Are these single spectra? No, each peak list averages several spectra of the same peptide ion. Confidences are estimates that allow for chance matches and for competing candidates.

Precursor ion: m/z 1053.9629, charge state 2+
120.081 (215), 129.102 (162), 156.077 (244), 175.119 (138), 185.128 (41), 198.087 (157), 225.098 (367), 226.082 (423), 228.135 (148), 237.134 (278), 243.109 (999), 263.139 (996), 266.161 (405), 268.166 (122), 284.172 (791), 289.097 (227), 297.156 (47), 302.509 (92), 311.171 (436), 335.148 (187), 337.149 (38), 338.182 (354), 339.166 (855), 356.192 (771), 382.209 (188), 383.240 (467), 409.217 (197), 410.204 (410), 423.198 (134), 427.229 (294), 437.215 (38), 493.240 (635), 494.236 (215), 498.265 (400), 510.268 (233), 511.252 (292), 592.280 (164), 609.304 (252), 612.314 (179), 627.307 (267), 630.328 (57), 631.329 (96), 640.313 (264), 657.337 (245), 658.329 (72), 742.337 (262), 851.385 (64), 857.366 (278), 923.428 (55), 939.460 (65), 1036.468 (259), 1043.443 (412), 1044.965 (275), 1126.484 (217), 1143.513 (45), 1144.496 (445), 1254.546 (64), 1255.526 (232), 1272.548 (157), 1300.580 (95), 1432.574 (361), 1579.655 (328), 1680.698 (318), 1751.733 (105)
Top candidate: QNLATFC(+57.02)QTWDDEN(+0.98)VHK (99%)
Molecular formula: C90H131N25O32S
Marked peaks: 284.172 y2; 383.240 y3; 498.265 y4; 627.307 y5; 742.337 y6; 857.366 y7; 1043.443 y8; 1144.496 y9; 1272.548 y10; 1432.574 y11; 1579.655 y12; 1680.698 y13; 1751.733 y14; 243.109 b2; 356.192 b3; 427.229 b4; 129.102 y1-H2O; 266.161 y2-H2O; 609.304 y5-H2O; 1126.484 y9-H2O; 1254.546 y10-H2O; 1255.526 y10-NH3; 225.098 b2-H2O; 226.082 b2-NH3; 338.182 b3-H2O; 339.166 b3-NH3; 409.217 b4-H2O; 410.204 b4-NH3; 510.268 b5-H2O; 511.252 b5-NH3; 657.337 b6-H2O; 1044.965 precursor-H2O(2+); 185.128 LA internal; 228.135 NL internal; 237.134 VH internal; 289.097 C(+57.02)Q internal; 120.081 immonium F; 658.329 b6-H2O isotope

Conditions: Taxon: Escherichia coli. Spectra were acquired by HCD fragmentation.